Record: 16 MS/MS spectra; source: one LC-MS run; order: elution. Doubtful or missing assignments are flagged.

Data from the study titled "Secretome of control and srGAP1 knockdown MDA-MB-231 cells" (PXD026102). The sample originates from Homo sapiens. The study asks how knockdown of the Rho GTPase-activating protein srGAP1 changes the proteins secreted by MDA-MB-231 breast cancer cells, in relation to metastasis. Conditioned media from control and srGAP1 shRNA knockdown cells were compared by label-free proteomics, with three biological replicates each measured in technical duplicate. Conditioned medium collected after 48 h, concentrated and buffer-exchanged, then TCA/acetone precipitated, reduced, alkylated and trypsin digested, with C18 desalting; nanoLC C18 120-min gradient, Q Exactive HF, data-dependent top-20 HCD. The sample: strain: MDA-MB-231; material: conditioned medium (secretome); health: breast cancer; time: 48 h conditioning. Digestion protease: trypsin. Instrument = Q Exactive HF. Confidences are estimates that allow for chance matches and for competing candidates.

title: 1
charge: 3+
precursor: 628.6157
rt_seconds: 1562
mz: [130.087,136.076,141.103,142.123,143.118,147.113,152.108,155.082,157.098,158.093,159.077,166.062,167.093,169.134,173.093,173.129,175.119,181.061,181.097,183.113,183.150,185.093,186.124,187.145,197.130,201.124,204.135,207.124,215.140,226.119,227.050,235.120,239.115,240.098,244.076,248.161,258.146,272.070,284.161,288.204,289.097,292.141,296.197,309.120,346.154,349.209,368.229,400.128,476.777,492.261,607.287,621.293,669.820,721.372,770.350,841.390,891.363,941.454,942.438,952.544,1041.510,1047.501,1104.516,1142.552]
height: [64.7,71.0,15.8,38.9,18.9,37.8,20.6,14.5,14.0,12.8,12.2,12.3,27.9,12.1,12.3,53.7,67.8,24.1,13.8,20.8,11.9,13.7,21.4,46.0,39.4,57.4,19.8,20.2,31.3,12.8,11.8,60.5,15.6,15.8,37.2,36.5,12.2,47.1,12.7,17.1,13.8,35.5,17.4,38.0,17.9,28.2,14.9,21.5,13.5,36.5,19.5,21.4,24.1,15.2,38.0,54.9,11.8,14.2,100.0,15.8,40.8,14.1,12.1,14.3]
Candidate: EC[Carbamidomethyl]QQPHYYGSE[Carbamidomethyl]VTTK [50%]; alternatively EC[Carbamidomethyl]QQPH[Carbamidomethyl]YYGSEVTTK [20%]; alternatively other [30%]
Identified fragments (best match):
- imm(Y), 136.076
- y1-NH3, 130.087
- b2-H2O, 272.070
- y1, 147.113
- y2, 248.161
- y3, 349.209
- y11^2+, 669.820
- b3-H2O, 400.128
- y10^2+, 621.293
- y6, 721.372
- y8, 941.454
- y9, 1104.516

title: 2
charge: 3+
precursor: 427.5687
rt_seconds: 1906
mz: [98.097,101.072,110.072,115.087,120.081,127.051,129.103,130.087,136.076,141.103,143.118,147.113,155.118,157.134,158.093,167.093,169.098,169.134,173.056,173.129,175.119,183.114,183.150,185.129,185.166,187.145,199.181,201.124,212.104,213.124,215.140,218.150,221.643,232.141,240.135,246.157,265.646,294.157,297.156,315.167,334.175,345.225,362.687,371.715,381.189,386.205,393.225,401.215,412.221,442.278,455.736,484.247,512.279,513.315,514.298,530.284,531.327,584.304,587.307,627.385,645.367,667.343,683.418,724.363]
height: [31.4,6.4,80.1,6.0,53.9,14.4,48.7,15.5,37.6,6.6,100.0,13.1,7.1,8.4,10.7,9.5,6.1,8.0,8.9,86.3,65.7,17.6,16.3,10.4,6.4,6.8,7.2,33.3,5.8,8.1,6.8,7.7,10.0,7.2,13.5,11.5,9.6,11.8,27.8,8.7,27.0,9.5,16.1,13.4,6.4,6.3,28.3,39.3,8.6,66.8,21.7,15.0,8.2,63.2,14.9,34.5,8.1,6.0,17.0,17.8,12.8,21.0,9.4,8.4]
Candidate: ISLSGVH[Carbamidomethyl]HFAR [35%]; alternatively ISLSGVHH[Carbamidomethyl]FAR [25%]; alternatively [Carbamidomethyl]-ISLSGVHHFAR [5%]; alternatively other [35%]
Identified fragments (best match):
- a2, 173.129
- imm(H), 110.072
- y1, 175.119
- imm(F), 120.081
- y4, 530.284
- b2, 201.124
- y3, 393.225
- b2-H2O, 183.114
- y5^2+, 362.687
- y8^2+, 484.247
- y2, 246.157
- y1-NH3, 158.093
- y4^2+, 265.646
- y6^2+, 412.221
- y5, 724.363
- y10^2+, 584.304

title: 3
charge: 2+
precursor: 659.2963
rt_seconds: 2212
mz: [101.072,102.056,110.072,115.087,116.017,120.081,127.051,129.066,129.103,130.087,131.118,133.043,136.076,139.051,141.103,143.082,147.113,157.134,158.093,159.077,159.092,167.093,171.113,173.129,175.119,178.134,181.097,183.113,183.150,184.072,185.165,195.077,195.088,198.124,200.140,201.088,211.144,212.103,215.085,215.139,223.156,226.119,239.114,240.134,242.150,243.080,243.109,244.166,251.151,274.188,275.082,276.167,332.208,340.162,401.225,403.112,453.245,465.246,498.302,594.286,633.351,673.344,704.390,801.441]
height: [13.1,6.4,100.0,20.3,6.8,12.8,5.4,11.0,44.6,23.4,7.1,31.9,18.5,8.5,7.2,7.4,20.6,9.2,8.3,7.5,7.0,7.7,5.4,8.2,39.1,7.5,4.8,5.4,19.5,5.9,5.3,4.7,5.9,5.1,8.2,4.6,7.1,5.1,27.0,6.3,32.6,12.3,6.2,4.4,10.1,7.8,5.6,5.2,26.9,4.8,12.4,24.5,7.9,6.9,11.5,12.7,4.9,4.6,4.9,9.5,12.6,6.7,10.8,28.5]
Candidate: C[Pyro-carbamidomethyl]VC[Carbamidomethyl]NPAGC[Carbamidomethyl]LRK [75%]; alternatively other [25%]
Identified fragments:
- y1-H2O, 129.103
- imm(C(cam)), 133.043
- y7, 801.441
- a2, 215.085
- y1-NH3, 130.087
- y1, 147.113
- b3, 403.112
- y5, 633.351
- y7^2+, 401.225
- y6, 704.390
- b2, 243.080
- a1, 116.017

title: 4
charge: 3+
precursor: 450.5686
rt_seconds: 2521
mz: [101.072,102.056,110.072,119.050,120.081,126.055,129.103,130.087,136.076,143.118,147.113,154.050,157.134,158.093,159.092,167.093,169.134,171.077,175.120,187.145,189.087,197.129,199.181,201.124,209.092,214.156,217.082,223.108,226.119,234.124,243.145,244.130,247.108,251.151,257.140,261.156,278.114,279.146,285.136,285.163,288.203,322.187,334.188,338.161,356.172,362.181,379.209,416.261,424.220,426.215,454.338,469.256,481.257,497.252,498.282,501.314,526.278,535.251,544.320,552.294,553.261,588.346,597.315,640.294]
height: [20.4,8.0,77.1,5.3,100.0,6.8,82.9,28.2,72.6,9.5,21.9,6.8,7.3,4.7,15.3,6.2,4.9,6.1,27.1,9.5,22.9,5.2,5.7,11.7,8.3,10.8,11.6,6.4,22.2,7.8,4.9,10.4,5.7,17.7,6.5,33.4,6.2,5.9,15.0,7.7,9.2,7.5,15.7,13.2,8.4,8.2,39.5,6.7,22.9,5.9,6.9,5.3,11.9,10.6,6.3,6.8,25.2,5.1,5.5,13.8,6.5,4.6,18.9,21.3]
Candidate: [Carbamidomethyl]-ALHFAISEYNK [55%]; alternatively ALH[Carbamidomethyl]FAISEYNK [20%]; alternatively other [25%]
Identified fragments (best match):
- imm(F), 120.081
- y1-H2O, 129.103
- imm(H), 110.072
- imm(Y), 136.076
- b3, 379.209
- y2, 261.156
- y1-NH3, 130.087
- b4, 526.278
- y3, 424.220
- internal SE-CO, 189.087
- y1, 147.113
- y5, 640.294
- a1, 101.072
- b5, 597.315
- internal LH, 251.151
- internal HF, 285.136
- internal IS, 201.124
- internal SE, 217.082
- a2, 214.156
- y2-NH3, 244.130
- internal HFA, 356.172
- imm(E), 102.056
- internal HF-CO, 257.140
- y4, 553.261
- a4, 498.282
- internal YN, 278.114
- internal LHFA, 469.256
- y4-H2O, 535.251
- y2-H2O, 243.145

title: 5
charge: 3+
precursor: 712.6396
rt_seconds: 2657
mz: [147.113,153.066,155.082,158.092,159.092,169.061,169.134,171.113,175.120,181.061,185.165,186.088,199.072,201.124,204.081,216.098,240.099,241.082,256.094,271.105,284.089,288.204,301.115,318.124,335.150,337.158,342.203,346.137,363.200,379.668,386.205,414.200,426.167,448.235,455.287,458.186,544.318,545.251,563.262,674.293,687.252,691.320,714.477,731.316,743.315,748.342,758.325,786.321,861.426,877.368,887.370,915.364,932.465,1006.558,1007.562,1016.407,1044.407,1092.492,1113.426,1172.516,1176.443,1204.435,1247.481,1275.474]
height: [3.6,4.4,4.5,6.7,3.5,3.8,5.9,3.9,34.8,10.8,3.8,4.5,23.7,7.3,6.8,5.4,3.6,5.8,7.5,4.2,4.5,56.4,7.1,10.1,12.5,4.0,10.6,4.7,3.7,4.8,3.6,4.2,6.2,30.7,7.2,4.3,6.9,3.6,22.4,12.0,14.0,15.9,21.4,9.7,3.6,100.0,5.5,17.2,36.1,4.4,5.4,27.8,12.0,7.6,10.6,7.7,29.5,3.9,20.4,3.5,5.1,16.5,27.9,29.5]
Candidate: TN[Ammonia-loss]GDC[Carbamidomethyl]RVEEC[Carbamidomethyl]ALGQDLC[Carbamidomethyl]R [70%]; alternatively other [30%]
Identified fragments:
- y6, 748.342
- y7, 861.426
- y1, 175.120
- y3, 448.235
- b9, 1044.407
- b11, 1275.474
- a11, 1247.481
- b8, 915.364
- b2, 199.072
- y4, 563.262
- b7, 786.321
- b10, 1204.435
- y5, 691.320
- b6, 687.252
- y2, 335.150
- y8, 932.465
- y5-NH3, 674.293
- b2-H2O, 181.061
- y2-NH3, 318.124
- y6-NH3, 731.316
- a9, 1016.407
- b3, 256.094
- internal GQD, 301.115
- y1-NH3, 158.092
- a7, 758.325
- a8, 887.370
- a10, 1176.443
- internal GQ, 186.088
- b8^2+, 458.186
- internal LGQD, 414.200
- y5-H2O^2+, 337.158
- internal LG, 171.113
- y9, 1092.492
- y4-H2O, 545.251

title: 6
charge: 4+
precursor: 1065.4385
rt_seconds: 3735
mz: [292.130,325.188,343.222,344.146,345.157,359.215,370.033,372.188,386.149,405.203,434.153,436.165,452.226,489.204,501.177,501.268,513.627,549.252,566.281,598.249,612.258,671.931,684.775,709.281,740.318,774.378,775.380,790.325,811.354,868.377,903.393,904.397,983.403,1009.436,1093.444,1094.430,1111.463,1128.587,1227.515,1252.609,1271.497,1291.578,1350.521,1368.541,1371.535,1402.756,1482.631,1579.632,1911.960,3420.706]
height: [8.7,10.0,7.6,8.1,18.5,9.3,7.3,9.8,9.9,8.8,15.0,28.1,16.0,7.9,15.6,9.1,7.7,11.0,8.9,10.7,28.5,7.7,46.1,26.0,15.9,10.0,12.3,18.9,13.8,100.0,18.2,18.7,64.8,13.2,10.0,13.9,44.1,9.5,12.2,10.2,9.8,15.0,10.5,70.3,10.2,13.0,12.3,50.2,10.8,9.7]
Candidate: FQC[Carbamidomethyl]LC[Carbamidomethyl]PTGFSGNLC[Carbamidomethyl]QLDIDYC[Carbamidomethyl]EPNPC[Carbamidomethyl]QN[Deamidated]GAQC[Carbamidomethyl]YNR at M+1 [90%]
PTMs: carbamidomethylation on C3, carbamidomethylation on C5, carbamidomethylation on C14, carbamidomethylation on C21, carbamidomethylation on C26, deamidation on N28 and carbamidomethylation on C32
Explained intensity: 65%
Identified fragments:
- y7, 868.377
- y11, 1368.541
- y8, 983.403
- y13, 1579.632
- y11^2+, 684.775
- b9, 1111.463
- y4, 612.258
- b3, 436.165
- b5, 709.281
- y13^2+, 790.325
- y3, 452.226
- y5, 740.318
- internal C[Carbamidomethyl]EPN, 501.177
- internal C[Carbamidomethyl]LC[Carbamidomethyl], 434.153
- y6, 811.354
- b4, 549.252
- internal PC[Carbamidomethyl]Q, 386.149
- internal SGNL, 372.188
- y10, 1271.497
- internal GFS, 292.130
- internal DID, 344.146

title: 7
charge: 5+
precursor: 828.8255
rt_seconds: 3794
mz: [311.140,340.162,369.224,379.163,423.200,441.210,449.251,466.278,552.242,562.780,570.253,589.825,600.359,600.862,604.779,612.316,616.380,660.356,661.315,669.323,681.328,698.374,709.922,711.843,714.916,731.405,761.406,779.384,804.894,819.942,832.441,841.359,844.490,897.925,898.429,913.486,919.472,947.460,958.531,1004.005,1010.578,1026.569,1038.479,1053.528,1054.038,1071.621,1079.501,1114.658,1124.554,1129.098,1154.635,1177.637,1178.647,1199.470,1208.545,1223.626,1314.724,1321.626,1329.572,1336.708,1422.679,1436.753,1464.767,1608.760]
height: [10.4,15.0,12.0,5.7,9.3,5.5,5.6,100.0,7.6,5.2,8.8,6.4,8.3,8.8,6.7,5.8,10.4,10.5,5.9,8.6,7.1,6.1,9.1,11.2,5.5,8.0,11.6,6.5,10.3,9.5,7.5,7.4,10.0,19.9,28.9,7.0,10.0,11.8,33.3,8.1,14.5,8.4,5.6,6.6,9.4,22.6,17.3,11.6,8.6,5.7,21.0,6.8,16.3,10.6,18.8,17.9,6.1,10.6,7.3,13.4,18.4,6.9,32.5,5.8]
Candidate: YFGSPARPTFVIQPQNTEVLVGESVTLEC[Carbamidomethyl]SATGHPPPR at M+1 [90%]
PTMs: carbamidomethylation on C29
Explained intensity: 63%
Identified fragments:
- y4, 466.278
- b13, 1464.767
- y17^2+ iso1, 898.429
- y17^2+, 897.925
- y11, 1208.545
- y13, 1422.679
- b11, 1223.626
- y10, 1079.501
- a3, 340.162
- b12, 1336.708
- y3, 369.224
- y18^2+, 947.460
- y7, 761.406
- y13^2+, 711.843
- y12, 1321.626
- y6, 660.356
- b2, 311.140
- y15^2+, 804.894
- y9, 919.472
- y20^2+ iso1, 1054.038
- internal PQNTE, 570.253
- b10, 1124.554
- internal PQNTEV, 669.323
- y19^2+, 1004.005
- b5, 552.242
- y8, 832.441
- y11^2+, 604.779
- y20^2+, 1053.528
- b7, 779.384
- y12^2+, 661.315
- y15, 1608.760
- b11^2+, 612.316
- y4-NH3, 449.251
- y12^3+, 441.210
- b10^2+, 562.780

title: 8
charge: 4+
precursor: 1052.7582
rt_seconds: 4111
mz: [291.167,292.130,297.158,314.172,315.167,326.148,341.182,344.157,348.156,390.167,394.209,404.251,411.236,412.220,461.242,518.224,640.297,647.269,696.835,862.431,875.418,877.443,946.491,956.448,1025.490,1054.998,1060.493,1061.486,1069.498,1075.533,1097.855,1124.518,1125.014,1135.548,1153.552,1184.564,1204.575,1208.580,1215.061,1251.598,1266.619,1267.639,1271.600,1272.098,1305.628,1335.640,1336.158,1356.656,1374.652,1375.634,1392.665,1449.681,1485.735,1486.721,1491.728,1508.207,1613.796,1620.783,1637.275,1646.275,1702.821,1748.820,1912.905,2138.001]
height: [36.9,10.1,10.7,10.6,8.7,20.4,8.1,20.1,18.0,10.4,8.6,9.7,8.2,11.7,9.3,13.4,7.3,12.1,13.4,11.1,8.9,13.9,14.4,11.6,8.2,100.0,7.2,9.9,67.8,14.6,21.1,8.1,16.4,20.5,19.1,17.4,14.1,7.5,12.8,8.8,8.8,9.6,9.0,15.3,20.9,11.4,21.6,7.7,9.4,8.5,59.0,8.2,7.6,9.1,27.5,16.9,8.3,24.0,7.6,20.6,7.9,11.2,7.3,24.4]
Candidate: AANSLEAFIFETQ[Deamidated]DKLYQPEYQEVSTEEQREEISGK [60%]; alternatively AANSLEAFIFETQDKLYQPEYQEVSTEEQREEISGK at M+1 [25%]
Identified fragments (best match):
- y18^2+, 1069.498
- y12, 1392.665
- y3, 291.167
- y13, 1491.728
- y18, 2138.001
- y14, 1620.783
- y27^3+, 1097.855
- y11, 1305.628
- y27^2+, 1646.275
- y28^3+, 1135.548
- b4-H2O, 326.148
- b4, 344.157
- internal EAF, 348.156
- y29^3+, 1184.564
- y25^2+, 1508.207
- y19-NH3^2+, 1125.014
- y21^2+ iso1, 1272.098
- y9, 1075.533
- y8, 946.491
- y10, 1204.575
- internal YQPE, 518.224
- y12^2+, 696.835
- y20^2+, 1215.061
- internal PEYQE, 647.269
- y16^2+, 956.448
- y22^2+, 1335.640
- y15, 1748.820
- internal NSL-H2O, 297.158
- internal LEA, 314.172
- internal PEY, 390.167
- internal YQ, 292.130
- y4, 404.251
- y12-H2O, 1374.652
- internal LEAF, 461.242
- y21^2+, 1271.600
- internal NSL, 315.167
- y12-NH3, 1375.634
- y19-H2O^2+, 1124.518
- y28^2+, 1702.821
- y27-H2O^2+, 1637.275
- b7-NH3, 640.297
- y18-H2O^2+, 1060.493

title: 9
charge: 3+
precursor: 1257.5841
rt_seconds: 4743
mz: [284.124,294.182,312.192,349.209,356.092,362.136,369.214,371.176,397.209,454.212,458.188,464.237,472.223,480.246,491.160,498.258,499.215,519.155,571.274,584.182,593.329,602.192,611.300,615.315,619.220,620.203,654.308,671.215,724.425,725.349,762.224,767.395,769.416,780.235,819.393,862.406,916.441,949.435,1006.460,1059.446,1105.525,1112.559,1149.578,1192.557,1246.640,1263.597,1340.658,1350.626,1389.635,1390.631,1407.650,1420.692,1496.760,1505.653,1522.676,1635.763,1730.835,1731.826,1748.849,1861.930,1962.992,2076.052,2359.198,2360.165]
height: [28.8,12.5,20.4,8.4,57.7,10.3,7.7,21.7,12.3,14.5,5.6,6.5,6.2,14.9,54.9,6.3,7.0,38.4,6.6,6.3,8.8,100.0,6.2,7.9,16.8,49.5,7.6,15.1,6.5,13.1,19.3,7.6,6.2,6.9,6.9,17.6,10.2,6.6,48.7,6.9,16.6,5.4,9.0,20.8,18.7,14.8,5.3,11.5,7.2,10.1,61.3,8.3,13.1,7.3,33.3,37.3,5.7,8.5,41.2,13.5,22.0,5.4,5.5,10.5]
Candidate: no peptide assigned

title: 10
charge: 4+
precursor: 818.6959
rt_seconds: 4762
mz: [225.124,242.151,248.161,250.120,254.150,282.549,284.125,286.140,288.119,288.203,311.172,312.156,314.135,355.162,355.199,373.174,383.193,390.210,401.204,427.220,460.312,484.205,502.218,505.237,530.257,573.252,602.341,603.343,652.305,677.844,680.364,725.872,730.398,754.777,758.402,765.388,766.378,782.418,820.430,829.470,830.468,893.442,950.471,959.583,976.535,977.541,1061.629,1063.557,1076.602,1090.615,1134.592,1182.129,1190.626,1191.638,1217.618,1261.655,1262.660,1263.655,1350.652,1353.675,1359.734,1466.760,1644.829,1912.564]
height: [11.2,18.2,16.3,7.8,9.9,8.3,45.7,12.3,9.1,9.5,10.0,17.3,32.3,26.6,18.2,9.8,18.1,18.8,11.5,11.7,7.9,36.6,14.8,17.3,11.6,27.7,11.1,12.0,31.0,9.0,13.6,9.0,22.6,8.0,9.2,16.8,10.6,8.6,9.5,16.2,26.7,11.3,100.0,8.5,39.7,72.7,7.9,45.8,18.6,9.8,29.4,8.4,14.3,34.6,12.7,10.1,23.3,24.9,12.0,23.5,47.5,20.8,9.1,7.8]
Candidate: IQPDTIIQVWREDIPVNYMKELELVTK at M+1 [85%]; alternatively other [15%]
PTMs: none
Explained intensity: 10%
Identified fragments:
- y14-NH3^2+, 830.468
- y24^2+, 1466.760
- b2, 242.151
- y2, 248.161
- b2-NH3, 225.124
- y9, 1090.615
- y13^2+, 782.418
- y8, 959.583
- y4, 460.312

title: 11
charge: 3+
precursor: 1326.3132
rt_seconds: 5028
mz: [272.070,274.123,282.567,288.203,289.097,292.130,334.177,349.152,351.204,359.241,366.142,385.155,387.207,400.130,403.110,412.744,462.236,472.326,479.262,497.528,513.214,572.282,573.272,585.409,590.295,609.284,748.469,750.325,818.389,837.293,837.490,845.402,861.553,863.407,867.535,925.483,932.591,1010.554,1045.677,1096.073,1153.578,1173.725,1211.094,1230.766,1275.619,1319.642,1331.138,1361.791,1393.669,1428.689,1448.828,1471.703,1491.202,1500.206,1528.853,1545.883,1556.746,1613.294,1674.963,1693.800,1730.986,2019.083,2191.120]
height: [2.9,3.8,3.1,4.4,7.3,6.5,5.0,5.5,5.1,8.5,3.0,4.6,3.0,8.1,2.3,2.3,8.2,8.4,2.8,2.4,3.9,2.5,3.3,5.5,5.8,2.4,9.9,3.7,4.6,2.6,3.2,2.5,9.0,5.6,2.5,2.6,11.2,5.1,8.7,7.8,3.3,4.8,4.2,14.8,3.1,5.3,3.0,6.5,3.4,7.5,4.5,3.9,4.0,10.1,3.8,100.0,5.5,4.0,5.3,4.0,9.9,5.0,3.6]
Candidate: LGYQQC[Carbamidomethyl]LLGSAFSEDDGDC[Carbamidomethyl]QGKPSMGQLALYLLALR at M+2 [99%]
PTMs: carbamidomethylation on C6 and carbamidomethylation on C19
Explained intensity: 81%
Identified fragments:
- y14, 1545.883
- y11, 1230.766
- y8, 932.591
- y28^2+, 1500.206
- y16, 1730.986
- y6, 748.469
- y7, 861.553
- y9, 1045.677
- y3, 359.241
- y4, 472.326
- b4, 462.236
- y20^2+, 1096.073
- internal QC[Carbamidomethyl], 289.097
- y12, 1361.791
- internal YQ, 292.130
- b5, 590.295
- b7, 863.407
- y29^2+, 1556.746
- y5, 585.409
- internal GYQ, 349.152
- prec-H2O^3+, 1319.642
- y18, 2019.083
- b3, 334.177
- y10, 1173.725
- y13, 1448.828
- y2, 288.203
- y22^2+, 1211.094
- y30^2+, 1613.294
- y28-H2O^2+, 1491.202
- y27^2+, 1471.703
- internal C[Carbamidomethyl]L, 274.123
- y14-NH3, 1528.853
- b6, 750.325
- y20, 2191.120
- b5-NH3, 573.272
- y21^2+, 1153.578
- y15^2+, 837.490
- y23^2+, 1275.619
- internal C[Carbamidomethyl]LL, 387.207
- b7-H2O, 845.402
- b5-H2O, 572.282
- internal DDGD, 403.110

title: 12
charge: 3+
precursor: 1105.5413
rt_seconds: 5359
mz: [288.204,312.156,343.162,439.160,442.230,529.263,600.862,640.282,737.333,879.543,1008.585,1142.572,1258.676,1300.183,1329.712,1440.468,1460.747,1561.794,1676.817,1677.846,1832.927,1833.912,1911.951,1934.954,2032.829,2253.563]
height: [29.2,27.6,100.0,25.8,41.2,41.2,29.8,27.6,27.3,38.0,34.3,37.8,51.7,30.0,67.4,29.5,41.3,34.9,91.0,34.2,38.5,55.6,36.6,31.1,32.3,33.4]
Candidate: [Carbamyl]-GIEVSSSELGMTFTGVDTMASYEEVLHLLR [40%]; alternatively other [60%]
Identified fragments:
- b3, 343.162
- y14, 1676.817
- y11, 1329.712
- y10, 1258.676
- y12, 1460.747
- b5, 529.263
- b4, 442.230
- y16, 1832.927
- y7, 879.543
- y13, 1561.794
- y8, 1008.585
- y2, 288.204

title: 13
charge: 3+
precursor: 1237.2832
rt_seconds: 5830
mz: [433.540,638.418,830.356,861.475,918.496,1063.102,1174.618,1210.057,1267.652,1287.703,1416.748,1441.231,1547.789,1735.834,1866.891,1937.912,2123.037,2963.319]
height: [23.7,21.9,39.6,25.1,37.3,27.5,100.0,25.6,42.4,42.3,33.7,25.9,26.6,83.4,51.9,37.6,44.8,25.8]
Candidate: ATGEDENILFSPLSIALAMGMMELGAQGSTQKEIR at M+1 [90%]
PTMs: none
Explained intensity: 67%
Identified fragments:
- y11, 1174.618
- y16, 1735.834
- y17, 1866.891
- y12, 1287.703
- b8, 830.356
- y18, 1937.912
- y8, 918.496
- y13, 1416.748
- y14, 1547.789
- y7, 861.475

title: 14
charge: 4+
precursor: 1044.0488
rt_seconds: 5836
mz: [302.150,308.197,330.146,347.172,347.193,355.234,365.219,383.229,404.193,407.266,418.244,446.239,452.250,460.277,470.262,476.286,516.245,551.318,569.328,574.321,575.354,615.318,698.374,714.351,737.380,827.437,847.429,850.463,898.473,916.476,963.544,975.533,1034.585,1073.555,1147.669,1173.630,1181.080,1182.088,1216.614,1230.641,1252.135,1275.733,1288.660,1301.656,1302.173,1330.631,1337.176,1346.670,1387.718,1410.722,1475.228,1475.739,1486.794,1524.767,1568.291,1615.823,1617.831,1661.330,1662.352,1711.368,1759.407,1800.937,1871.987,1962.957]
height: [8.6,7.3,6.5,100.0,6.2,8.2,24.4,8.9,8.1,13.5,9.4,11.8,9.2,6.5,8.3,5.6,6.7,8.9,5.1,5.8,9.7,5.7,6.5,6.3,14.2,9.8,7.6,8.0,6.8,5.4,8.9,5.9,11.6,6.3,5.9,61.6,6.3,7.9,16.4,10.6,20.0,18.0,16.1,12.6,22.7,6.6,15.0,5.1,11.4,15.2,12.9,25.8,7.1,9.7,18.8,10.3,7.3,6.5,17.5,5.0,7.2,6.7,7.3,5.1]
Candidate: AQFVPLPVSVSVEFAVAATDC[Carbamidomethyl]IAK[Carbamidomethyl]EVVDPTKC[Carbamidomethyl]NLLAEK [60%]; alternatively AQFVPLPVSVSVEFAVAATDC[Carbamidomethyl]IAKE[Carbamidomethyl]VVDPTKC[Carbamidomethyl]NLLAEK [10%]; alternatively other [30%]
Identified fragments (best match):
- b3, 347.172
- y10, 1173.630
- y26^2+ iso1, 1475.739
- y22^2+, 1252.135
- y28^2+, 1568.291
- y21^2+, 1216.614
- y11, 1288.660
- y25^2+, 1410.722
- y24^2+, 1337.176
- internal VPLP, 407.266
- y26^2+, 1475.228
- y23^2+, 1301.656
- b4, 446.239
- y12, 1387.718
- y14, 1615.823
- y27^2+, 1524.767
- a4, 418.244
- internal PVSV, 383.229
- internal PVSVS, 470.262
- y7, 847.429
- y29^2+, 1617.831
- internal PLP, 308.197
- y16, 1871.987
- y32^2+, 1759.407
- y13, 1486.794
- y15, 1800.937
- b3-NH3, 330.146
- y4, 460.277
- y30^2+, 1661.330
- y20^2+, 1181.080
- y3, 347.193
- y8, 975.533
- internal PVSVSV, 569.328

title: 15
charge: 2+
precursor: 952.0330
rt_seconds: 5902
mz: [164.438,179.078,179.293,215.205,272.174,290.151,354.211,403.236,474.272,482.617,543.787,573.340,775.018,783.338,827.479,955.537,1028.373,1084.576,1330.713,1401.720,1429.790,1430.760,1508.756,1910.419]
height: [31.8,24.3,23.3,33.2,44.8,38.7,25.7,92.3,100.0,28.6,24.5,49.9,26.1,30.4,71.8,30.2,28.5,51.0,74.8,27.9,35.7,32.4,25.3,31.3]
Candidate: [Carbamyl]-VFLAVFVEQPTPFLPR [90%]
PTMs: carbamylation on the N-terminus
Explained intensity: 60%
Identified fragments:
- b4, 474.272
- b3, 403.236
- y11, 1330.713
- y7, 827.479
- y9, 1084.576
- b5, 573.340
- y2, 272.174
- b2, 290.151
- y12, 1429.790
- y8, 955.537

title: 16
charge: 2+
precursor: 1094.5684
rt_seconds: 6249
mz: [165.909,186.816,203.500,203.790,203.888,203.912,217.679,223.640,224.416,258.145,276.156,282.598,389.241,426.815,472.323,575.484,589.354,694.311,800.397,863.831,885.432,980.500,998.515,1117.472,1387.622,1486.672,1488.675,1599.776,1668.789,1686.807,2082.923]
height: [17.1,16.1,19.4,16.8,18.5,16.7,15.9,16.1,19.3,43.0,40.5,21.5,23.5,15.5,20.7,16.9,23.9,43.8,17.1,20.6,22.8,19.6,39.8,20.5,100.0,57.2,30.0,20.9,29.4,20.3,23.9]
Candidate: [Formyl]-IETELRDIC[Carbamidomethyl]NDVLSLLEK [30%]; alternatively other [70%]
Identified fragments:
- b11, 1387.622
- b12, 1486.672
- b11^2+, 694.311
- y2-H2O, 258.145
- y2, 276.156
- b8, 998.515
- b14-H2O, 1668.789
- y5, 589.354
- y3, 389.241
- b7, 885.432
- b13, 1599.776
- b14, 1686.807
- b8-H2O, 980.500
- b13^2+, 800.397